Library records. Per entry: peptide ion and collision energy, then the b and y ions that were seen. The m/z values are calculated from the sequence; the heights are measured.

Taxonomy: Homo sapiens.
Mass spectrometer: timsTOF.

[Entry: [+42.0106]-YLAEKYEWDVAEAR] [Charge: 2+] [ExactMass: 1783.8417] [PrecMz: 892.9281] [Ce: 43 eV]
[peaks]
#1 446.236(100) = y4
#2 545.304(67) = y5
#3 660.331(100) = y6
#4 846.410(93) = y7
#5 975.453(29) = y8
#6 1138.516(50) = y9
#7 1266.611(35) = y10
//

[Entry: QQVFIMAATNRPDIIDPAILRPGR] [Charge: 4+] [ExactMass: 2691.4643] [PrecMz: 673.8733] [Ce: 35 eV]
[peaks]
#1 329.193(100) = y3
#2 440.280(91) = y8^2
#3 485.294(68) = y4
#4 497.793(77) = y9^2
#5 711.462(73) = y6
#6 782.500(80) = y7
#7 818.423(50) = b7
#8 879.552(12) = y8
#9 973.550(74) = y18^2
#10 991.512(59) = b18^2
//

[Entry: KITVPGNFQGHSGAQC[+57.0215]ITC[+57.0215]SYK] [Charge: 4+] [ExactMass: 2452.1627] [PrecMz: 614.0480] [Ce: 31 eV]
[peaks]
#1 242.186(34) = b2
#2 343.234(15) = b3
#3 397.208(46) = y3
#4 442.302(43) = b4
#5 466.204(19) = y7^2
#6 557.239(73) = y4
#7 596.377(30) = b6
#8 658.286(100) = y5
#9 662.344(56) = b13^2
#10 697.862(23) = b14^2
#11 706.308(67) = y12^2
#12 710.420(58) = b7
#13 761.892(63) = b15^2
#14 771.371(46) = y6
#15 841.907(59) = b16^2
#16 872.383(39) = y15^2
#17 898.449(48) = b17^2
#18 929.404(30) = y16^2
#19 931.401(35) = y7
//

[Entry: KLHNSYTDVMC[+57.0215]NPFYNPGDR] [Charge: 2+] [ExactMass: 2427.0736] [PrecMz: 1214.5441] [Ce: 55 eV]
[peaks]
#1 444.220(41) = y4
#2 558.263(91) = y5
#3 580.320(100) = b5
#4 721.326(71) = y6
#5 743.383(52) = b6
#6 844.431(98) = b7
#7 1079.490(93) = y9
#8 1349.598(74) = b11
//

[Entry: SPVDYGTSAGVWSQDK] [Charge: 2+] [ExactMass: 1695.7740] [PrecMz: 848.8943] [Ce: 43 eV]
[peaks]
#1 262.140(48) = y2
#2 284.160(87) = b3
#3 390.198(100) = y3
#4 399.187(77) = b4
#5 477.230(69) = y4
#6 562.251(40) = b5
#7 619.272(45) = b6
#8 663.310(60) = y5
#9 720.320(8) = b7
#10 762.378(71) = y6
#11 807.352(42) = b8
#12 819.400(67) = y7
#13 878.389(28) = b9
#14 890.437(19) = y8
#15 935.411(29) = b10
#16 977.469(29) = y9
#17 1034.479(38) = b11
#18 1078.516(42) = y10
#19 1135.538(44) = y11
#20 1220.558(57) = b12
#21 1298.601(39) = y12
#22 1413.628(37) = y13
#23 1435.649(26) = b14
//

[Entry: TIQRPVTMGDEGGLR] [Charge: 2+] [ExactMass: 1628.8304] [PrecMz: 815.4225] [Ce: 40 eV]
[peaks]
#1 402.246(50) = y4
#2 499.299(43) = b4
#3 531.289(81) = y5
#4 703.337(39) = y7
#5 1099.556(35) = b10
#6 1131.546(100) = y11
#7 1228.599(27) = b11
//

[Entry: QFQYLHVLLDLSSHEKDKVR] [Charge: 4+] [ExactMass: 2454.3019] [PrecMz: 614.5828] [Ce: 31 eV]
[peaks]
#1 276.134(73) = b2
#2 402.282(37) = y3
#3 456.257(100) = y7^2
#4 543.289(33) = y9^2
#5 571.821(53) = b9^2
#6 629.335(82) = b10^2
#7 645.404(40) = y5
#8 657.344(79) = y11^2
#9 713.886(55) = y12^2
#10 770.428(17) = y13^2
#11 819.962(52) = y14^2
#12 998.538(30) = y8
#13 1085.570(34) = y9
//

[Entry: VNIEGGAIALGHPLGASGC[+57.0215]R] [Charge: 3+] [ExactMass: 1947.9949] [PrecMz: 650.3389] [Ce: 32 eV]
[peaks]
#1 214.119(47) = b2
#2 456.245(13) = b4
#3 477.732(46) = y9^2
#4 506.243(28) = y10^2
#5 550.240(41) = y5
#6 562.785(43) = y11^2
#7 598.304(61) = y12^2
#8 607.262(28) = y6
#9 641.325(33) = b7
#10 654.846(72) = y13^2
#11 690.364(56) = y14^2
#12 718.875(82) = y15^2
#13 720.346(22) = y7
#14 747.386(100) = y16^2
#15 779.423(52) = b17^2
#16 811.907(93) = y17^2
#17 817.398(70) = y8
#18 868.449(64) = y18^2
#19 925.471(45) = y19^2
#20 954.457(45) = y9
#21 1011.479(24) = y10
#22 1124.563(37) = y11
#23 1195.600(24) = y12
//

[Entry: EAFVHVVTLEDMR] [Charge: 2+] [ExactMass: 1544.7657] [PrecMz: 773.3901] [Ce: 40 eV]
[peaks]
#1 306.159(69) = y2
#2 348.155(67) = b3
#3 421.186(45) = y3
#4 447.224(44) = b4
#5 550.229(6) = y4
#6 584.283(72) = b5
#7 663.313(53) = y5
#8 683.351(38) = b6
#9 764.361(43) = y6
#10 782.420(28) = b7
#11 863.429(100) = y7
#12 883.467(34) = b8
#13 962.498(80) = y8
#14 996.551(47) = b9
#15 1099.556(64) = y9
//

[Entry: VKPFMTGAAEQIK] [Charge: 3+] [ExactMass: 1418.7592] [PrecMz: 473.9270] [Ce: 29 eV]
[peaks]
#1 260.197(80) = y2
#2 388.255(69) = y3
#3 517.298(66) = y4
#4 588.335(72) = y5
#5 596.805(67) = y11^2
#6 603.332(50) = b5
#7 637.334(85) = b12^2
#8 659.372(54) = y6
#9 716.394(91) = y7
#10 761.401(60) = b7
#11 817.441(100) = y8
#12 832.439(8) = b8
#13 948.482(52) = y9
#14 1095.550(27) = y10
//